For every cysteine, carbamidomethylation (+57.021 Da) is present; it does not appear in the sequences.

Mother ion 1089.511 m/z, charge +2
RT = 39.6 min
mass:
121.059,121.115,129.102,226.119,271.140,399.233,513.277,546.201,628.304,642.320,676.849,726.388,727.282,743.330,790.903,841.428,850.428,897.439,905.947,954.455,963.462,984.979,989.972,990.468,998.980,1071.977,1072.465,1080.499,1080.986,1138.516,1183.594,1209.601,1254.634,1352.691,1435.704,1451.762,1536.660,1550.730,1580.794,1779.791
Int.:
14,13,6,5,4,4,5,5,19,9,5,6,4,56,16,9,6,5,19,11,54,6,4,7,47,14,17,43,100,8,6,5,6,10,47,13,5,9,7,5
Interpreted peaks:
m/z 727.282: y(6)
m/z 1209.601: y(10)
m/z 1435.704: y(12)
m/z 1550.730: y(13)
m/z 1779.791: y(15)
m/z 954.455: y(16)^2
m/z 271.140: b(3)
m/z 399.233: b(4)
m/z 513.277: b(5)
m/z 628.304: b(6)
m/z 743.330: b(7)
m/z 1352.691: b(12)
m/z 676.849: b(12)^2
m/z 1451.762: b(13)
m/z 726.388: b(13)^2
m/z 1580.794: b(14)
m/z 790.903: b(14)^2
m/z 841.428: b(15)^2
m/z 905.947: b(16)^2
m/z 963.462: b(17)^2
m/z 998.980: b(18)^2
m/z 897.439: b(16)-NH3^2
m/z 989.972: b(18)-H2O^2
m/z 990.468: b(18)-NH3^2
m/z 129.102: a(2)
ID: VGNKNDDPERKVVETEDAY [90%]
Modified residues: none; Chemical formula: C91H144N26O36; Bonds covered: 13 of 18; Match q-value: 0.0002; Measured neutral mass: 2177.007 Da

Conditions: The sample is from Homo sapiens. Conditions of this sample: material: prefrontal cortex, sarkosyl-insoluble filament extract; clinical group: FTLD-TDP type C; extract: sarkosyl-insoluble, chymotrypsin digest; fraction: 1. Proteolytic enzyme: chymotrypsin. Acquisition: HCD on Q Exactive Plus.